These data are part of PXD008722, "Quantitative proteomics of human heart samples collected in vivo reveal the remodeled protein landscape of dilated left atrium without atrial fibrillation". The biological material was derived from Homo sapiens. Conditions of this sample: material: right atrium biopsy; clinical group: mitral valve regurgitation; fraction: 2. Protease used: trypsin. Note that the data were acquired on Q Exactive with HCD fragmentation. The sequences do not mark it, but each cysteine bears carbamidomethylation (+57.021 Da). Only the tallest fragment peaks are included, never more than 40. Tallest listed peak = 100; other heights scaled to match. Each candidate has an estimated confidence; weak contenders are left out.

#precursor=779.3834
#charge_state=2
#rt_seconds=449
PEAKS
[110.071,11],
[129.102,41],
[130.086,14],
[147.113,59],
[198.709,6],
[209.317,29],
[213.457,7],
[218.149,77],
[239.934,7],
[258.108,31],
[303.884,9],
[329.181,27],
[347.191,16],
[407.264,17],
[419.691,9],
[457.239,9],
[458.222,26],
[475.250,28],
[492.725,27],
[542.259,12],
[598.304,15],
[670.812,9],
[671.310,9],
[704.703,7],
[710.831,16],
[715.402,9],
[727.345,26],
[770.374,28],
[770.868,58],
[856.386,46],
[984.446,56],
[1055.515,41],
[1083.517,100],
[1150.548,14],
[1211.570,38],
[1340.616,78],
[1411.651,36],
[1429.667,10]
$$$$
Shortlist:
* RQQGQEEQVQEAK 0.99
Mods: none | Formula: C62H104N22O25 | Calculated mass: 1556.7543 Da | Intensity explained: 87% | Bonds covered: 8 of 12 | Precursor neutral mass: 1556.752 Da | Residues whose order the peaks leave open: R1-Q5
Ions assigned:
m/z 129.102: y1-H2O
m/z 130.086: y1-NH3
m/z 147.113: y1
m/z 218.149: y2
m/z 258.108: QE internal
m/z 329.181: y3-H2O
m/z 347.191: y3
m/z 419.691: b7-H2O++
m/z 457.239: y4-H2O
m/z 458.222: y4-NH3
m/z 475.250: y4
m/z 492.725: b8++
m/z 542.259: b9++
m/z 598.304: b5
m/z 670.812: b11++
m/z 671.310: b11++ M+1
m/z 727.345: b6
m/z 770.374: p-H2O++
m/z 770.868: p-NH3++
m/z 856.386: b7
m/z 984.446: b8
m/z 1055.515: a9
m/z 1083.517: b9
m/z 1211.570: b10
m/z 1340.616: b11
m/z 1411.651: b12